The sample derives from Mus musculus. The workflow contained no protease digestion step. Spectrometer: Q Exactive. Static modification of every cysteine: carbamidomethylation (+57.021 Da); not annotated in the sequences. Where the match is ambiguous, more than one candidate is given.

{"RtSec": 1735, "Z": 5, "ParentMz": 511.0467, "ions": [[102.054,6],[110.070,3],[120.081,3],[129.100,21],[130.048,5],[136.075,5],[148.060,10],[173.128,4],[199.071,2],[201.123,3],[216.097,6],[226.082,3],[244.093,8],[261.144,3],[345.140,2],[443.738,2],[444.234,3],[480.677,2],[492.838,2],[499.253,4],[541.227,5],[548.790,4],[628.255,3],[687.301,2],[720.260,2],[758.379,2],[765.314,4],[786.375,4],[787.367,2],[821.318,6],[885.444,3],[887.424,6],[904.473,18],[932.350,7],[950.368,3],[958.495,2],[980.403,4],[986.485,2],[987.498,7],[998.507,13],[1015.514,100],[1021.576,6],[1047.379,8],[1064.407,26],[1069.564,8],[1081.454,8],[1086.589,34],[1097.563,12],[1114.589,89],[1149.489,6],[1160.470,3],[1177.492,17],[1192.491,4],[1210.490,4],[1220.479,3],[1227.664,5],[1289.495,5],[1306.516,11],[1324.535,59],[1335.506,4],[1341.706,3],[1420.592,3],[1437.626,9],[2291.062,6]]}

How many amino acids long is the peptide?
It has 22 residues.

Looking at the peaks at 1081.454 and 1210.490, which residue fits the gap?
A residue mass of 129.043, that of glutamate (E), matches the observed gap of 129.036.

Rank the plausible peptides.
KTVETRDGQVINETSQHHDDLE
Certainty: confident, 99%
Lower-ranked matches: none

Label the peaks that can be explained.
148.060 y1+, 261.144 y2+, 628.255 y5+, 765.314 y6+, 980.403 y8+, 1081.454 y9+, 541.227 y9++, 1210.490 y10+, 1324.535 y11+, 1437.626 y12+, 444.234 b8++, 1015.514 b9+, 1114.589 b10+, 1227.664 b11+, 1341.706 b12+, 2291.062 b20+, 130.048 y1-H2O+, 1192.491 y10-H2O+, 1306.516 y11-H2O+, 1420.592 y12-NH3+, 499.253 b9-H2O++, 1097.563 b10-NH3+, 548.790 b10-H2O++, 885.444 b16-NH3++, 1086.589 a10+, 173.128 internal TV-CO, 201.123 internal TV, 216.097 internal SQ, 226.082 internal NE-H2O, 244.093 internal NE, 345.140 internal NET, 102.054 Imm-E, 110.070 Imm-H

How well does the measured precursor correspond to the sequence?
Against the calculated m/z of 511.0462, the error is +1.0 ppm.

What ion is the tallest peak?
m/z 1015.514 is assigned as b9+, that is, the first 9 residues (KTVETRDGQ), charge 1+.